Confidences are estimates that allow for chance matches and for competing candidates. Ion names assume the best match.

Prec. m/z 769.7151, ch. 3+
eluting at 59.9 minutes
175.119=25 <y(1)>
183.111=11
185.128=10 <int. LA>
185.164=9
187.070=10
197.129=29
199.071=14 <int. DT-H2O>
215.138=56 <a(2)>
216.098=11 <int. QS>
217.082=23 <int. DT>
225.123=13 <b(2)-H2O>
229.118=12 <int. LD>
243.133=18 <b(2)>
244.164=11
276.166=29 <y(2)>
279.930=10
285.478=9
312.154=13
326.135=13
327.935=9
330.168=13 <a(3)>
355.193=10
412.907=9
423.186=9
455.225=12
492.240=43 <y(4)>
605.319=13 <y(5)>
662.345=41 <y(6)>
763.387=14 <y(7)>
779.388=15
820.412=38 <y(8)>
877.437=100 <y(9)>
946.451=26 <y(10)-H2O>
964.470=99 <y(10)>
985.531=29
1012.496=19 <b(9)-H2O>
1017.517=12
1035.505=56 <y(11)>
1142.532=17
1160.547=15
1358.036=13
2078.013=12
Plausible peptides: {"ELDTDKLQSELASGGTGISETR": "99%"}
Modified residues: none
Precursor mass error: -0.1 ppm
Share of listed intensity explained: 71%
Bond coverage: 11 of 21
Order not fixed by the main ion series: E1-L2, D3-L11, S19-E20

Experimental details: Protease used: trypsin. Mass spectrometer Q Exactive, fragmentation HCD.